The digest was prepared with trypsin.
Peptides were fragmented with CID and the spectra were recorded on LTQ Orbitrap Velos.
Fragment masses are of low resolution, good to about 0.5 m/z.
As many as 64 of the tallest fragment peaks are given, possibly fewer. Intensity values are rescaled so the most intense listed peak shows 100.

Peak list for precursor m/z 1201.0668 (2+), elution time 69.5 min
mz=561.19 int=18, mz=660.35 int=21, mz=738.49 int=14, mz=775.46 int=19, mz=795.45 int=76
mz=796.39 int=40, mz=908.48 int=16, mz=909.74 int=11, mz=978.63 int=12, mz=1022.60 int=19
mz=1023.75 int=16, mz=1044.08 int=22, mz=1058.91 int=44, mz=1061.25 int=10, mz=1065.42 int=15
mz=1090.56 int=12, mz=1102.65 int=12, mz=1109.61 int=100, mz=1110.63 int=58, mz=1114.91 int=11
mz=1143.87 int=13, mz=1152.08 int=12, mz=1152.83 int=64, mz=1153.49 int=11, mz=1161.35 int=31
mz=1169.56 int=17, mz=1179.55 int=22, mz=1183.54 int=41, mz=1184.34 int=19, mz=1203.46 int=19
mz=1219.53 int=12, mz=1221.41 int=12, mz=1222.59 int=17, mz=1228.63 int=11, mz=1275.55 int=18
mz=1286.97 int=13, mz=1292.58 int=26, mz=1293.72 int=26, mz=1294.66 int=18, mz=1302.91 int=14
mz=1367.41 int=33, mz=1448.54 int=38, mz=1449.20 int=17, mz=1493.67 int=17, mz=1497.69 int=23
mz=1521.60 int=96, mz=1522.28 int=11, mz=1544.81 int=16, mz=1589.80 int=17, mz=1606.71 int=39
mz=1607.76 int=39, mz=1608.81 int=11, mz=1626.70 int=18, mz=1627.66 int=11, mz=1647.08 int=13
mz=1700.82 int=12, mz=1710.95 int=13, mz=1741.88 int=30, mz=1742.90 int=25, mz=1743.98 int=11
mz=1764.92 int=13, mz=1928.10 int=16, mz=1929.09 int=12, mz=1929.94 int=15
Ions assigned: 738.49 = y6; 795.45 = y7 +G; 908.48 = y8 +I; 1022.60 = y9 +N; 1109.61 = y10 +S; 1222.59 = y11 +I; 1497.69 = y13 +M[+15.9949]Q; 1626.70 = y14 +E; 1741.88 = y15 +D; 660.35 = b6; 775.46 = b7 +D; 1179.55 = b10 +EM[+15.9949]Q; 1292.58 = b11 +I; 1493.67 = b13 +SN; 1606.71 = b14 +I; 1764.92 = b16 +GT; 1275.55 = b11-NH3; 1589.80 = b14-NH3; 796.39 = y7+i; 1110.63 = y10+i; 1293.72 = b11+i; 1607.76 = b14+i; 1627.66 = y14+i; 1742.90 = y15+i
Proposed peptide: NM[+15.9949]VDALDEM[+15.9949]QISNIGTYVIDK
Posterior probability: 0.99
Runners-up: none in contention
Modified residues: oxidation on M2 and oxidation on M9 | Elemental formula: C101H165N25O38S2 | Intensity explained: 47% | Cleavages seen: 10 of 20 | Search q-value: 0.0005 | Observed mass: 2400.119 Da